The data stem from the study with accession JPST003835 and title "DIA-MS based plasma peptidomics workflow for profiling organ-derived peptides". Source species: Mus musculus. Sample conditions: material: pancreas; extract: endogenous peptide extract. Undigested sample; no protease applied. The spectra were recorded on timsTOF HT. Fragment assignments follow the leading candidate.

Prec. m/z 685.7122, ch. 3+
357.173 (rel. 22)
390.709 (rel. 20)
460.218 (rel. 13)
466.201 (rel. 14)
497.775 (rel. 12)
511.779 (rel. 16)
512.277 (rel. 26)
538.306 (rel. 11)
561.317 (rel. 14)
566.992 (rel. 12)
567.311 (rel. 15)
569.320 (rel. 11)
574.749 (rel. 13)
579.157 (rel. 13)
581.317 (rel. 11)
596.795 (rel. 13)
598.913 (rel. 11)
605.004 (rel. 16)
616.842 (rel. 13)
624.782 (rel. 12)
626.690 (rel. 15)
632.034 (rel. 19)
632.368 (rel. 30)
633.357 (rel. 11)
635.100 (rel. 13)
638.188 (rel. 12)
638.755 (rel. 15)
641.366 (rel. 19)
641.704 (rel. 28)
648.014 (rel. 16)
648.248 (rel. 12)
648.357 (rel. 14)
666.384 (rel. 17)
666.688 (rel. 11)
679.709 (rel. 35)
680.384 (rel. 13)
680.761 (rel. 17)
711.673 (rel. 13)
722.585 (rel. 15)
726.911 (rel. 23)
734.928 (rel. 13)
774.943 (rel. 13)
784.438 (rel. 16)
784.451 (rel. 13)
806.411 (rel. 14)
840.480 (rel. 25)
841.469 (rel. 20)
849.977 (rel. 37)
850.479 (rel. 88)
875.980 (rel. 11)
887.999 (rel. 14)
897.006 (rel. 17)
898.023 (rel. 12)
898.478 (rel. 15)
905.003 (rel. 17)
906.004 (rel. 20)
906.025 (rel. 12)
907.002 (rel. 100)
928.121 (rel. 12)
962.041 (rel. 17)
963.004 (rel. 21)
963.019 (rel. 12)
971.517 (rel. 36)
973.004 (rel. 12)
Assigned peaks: b3 at 357.173; b9++ at 511.779; internal PNRVA at 538.306; y10++ at 581.317; y16+++ at 605.004; y11++ at 616.842; y17+++ at 648.014; y12++ at 666.384; precursor-H2O+++ at 679.709; b7-NH3 at 806.411; y15-NH3++ at 841.469; y15++ at 849.977; y16-NH3++ at 898.478; b16++ at 905.003; y16++ at 907.002; y17-NH3++ at 963.004; y17++ at 971.517
Candidates:
* IENPNRVAQTTKKVTQLD, probability 0.90
PTMs: none
Calculated monoisotopic mass: 2054.1120 Da
Intensity explained: 35%
Cleavages seen: 8 of 17
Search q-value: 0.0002
Protein match: 28 kDa heat- and acid-stable phosphoprotein (Pdap1, Q3UHX2)
Protein positions: 83-100
Species: Mus musculus
Observed mass: 2054.115 Da
Stretches of unproven order: P4-R6, T10-Q16, L17-D18